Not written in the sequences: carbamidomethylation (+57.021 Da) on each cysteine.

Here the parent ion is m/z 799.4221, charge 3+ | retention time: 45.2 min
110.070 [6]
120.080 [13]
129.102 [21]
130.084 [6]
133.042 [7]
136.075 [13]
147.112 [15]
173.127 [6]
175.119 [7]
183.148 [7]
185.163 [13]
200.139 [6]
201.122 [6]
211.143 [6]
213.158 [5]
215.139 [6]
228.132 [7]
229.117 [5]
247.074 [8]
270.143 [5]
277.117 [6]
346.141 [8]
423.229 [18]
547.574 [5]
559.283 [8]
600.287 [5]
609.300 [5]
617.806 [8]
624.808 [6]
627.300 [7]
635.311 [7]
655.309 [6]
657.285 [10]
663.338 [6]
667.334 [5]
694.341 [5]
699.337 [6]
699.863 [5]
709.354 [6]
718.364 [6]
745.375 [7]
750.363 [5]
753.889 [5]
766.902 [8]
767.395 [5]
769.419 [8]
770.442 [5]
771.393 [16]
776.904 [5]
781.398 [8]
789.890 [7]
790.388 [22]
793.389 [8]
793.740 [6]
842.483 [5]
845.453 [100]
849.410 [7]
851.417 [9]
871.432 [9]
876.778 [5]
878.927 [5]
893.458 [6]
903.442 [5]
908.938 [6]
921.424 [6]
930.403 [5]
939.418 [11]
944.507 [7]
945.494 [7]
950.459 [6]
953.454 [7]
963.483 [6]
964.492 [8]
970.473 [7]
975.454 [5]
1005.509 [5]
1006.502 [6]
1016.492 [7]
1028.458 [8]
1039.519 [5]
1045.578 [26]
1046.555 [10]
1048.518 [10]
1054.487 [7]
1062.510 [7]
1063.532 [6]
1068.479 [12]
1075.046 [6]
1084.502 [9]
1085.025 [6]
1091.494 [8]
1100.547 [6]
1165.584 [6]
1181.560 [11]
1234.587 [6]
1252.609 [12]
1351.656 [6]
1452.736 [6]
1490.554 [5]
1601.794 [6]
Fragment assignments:
imm(F): 120.080
y1-H2O: 129.102
y1-NH3: 130.084
imm(C(cam)): 133.042
imm(Y): 136.075
y1: 147.112
y7++: 423.229
b11-H2O++: 617.806
y5: 635.311
b12-H2O++: 667.334
b13-NH3++: 718.364
b14-H2O++: 767.395
precursor-NH3+++: 793.740
y7: 845.453
b7: 851.417
y8: 944.507
b17++: 945.494
b8: 964.492
y9: 1045.578
b10: 1165.584
b11-H2O: 1234.587
b11: 1252.609
b12: 1351.656
b13: 1452.736
Best hit: KPFYTVDLNSSVTVPLQSCIK [fairly high, 90%]
PTMs: only the fixed ones; Chemical formula: C108H174N26O33S; Monoisotopic mass: 2395.2457 Da; Mass error: -0.5 ppm; Intensity explained: 38%; Cleavages seen: 10 of 20; Stretches of unproven order: K1-D7, N9-S10, P15-L16, S18-I20

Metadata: Conditions of this sample: run type: standard. Fragmentation | HCD. Origin: chemical peptide synthesis.